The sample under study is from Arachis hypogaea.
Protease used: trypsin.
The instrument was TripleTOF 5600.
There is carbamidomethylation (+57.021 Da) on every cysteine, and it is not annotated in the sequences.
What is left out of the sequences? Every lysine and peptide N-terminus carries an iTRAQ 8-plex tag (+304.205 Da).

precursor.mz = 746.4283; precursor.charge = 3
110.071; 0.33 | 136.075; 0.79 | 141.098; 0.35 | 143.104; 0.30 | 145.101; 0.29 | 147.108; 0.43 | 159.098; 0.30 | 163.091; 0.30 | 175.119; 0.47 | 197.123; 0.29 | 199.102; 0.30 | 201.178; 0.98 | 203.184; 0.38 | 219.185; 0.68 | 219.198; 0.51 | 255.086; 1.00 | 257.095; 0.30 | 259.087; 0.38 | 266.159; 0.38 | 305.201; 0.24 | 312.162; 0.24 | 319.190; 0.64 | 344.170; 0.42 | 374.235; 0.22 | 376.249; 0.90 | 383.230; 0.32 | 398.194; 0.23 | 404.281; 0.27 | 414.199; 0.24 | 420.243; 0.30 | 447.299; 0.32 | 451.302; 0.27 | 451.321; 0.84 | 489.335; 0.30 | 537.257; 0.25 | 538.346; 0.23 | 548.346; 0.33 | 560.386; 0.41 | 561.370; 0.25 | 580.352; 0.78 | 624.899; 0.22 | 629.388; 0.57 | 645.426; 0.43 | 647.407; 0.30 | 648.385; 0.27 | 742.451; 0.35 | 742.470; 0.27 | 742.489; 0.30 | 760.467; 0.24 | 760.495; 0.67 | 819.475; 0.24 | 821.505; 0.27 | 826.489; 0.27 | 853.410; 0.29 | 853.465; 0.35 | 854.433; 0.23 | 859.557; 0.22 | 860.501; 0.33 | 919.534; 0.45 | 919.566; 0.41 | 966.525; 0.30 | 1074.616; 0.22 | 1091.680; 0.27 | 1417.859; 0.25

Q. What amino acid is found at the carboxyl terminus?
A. Lysine, symbol K.

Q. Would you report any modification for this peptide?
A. No modification to report.

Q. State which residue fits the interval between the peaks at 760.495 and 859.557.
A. Gap: 99.062 | Match: valine (V) | Residue mass: 99.068

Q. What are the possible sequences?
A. AIASIVMSQLPEIEK
ID confidence: 99%

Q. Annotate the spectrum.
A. 376.249 (b1); 451.321 (y1); 489.335 (b2); 580.352 (y2); 629.388 (b4-H2O); 647.407 (b4); 742.470 (b5-H2O); 760.495 (b5); 859.557 (b6); 919.534 (y5)

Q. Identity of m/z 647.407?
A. Identity of m/z 647.407: b4 - the first 4 residues (AIAS), charge 1+.